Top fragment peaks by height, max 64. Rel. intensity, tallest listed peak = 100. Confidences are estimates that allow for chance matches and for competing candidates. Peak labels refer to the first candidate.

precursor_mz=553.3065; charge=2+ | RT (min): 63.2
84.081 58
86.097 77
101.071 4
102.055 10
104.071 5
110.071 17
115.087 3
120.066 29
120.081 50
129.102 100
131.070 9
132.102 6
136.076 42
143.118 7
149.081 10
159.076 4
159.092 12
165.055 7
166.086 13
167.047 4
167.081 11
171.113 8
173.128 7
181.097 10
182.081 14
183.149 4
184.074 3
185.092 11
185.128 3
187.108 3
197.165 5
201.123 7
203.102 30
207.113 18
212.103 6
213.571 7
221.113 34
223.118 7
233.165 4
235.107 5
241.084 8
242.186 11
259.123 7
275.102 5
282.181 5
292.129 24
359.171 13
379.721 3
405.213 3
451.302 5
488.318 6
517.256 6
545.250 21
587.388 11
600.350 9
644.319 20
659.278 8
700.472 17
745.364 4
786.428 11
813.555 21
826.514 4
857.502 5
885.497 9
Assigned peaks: 86.097 [immonium L/I], 84.081 [immonium K-NH3], 120.081 [immonium F], 221.113 [y2], 203.102 [y2-H2O], 120.066 [y1], 545.250 [PNFW internal], 644.319 [PNFWV internal], 359.171 [PNF internal], 159.092 [immonium W], 242.186 [b2], 786.428 [b6], 102.055 [y1-H2O], 885.497 [b7], 600.350 [b5], 857.502 [a7], 745.364 [PNFWVT internal]
First choice: KIPNFWVTT (confidence 99%)
Mods: none
Matched intensity: 45%
Bonds covered: 5 of 8
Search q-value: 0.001
Protein: Protein SET (SET, Q01105)
Protein's organism: Homo sapiens
Precursor neutral mass: 1104.598 Da
Order not fixed by the main ion series: K1-I2, P3-F5

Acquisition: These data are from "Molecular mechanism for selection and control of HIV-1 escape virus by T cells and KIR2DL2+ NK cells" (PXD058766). The study covers Homo sapiens and Human immunodeficiency virus 1. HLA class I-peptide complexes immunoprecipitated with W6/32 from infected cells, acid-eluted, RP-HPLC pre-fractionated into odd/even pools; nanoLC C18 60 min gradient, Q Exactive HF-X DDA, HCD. Experimental condition: strain: CD4.221-C*12:02; material: B lymphoblastoid cells; treatment: HIV-1 NL4-3 PolV472A infection; genotype: virus Pol V472A mutant; time: 3 days post infection; extract: HLA class I peptides (W6/32 immunoprecipitation); fraction: even fraction pool. The analysis was done without digesting the sample with a protease.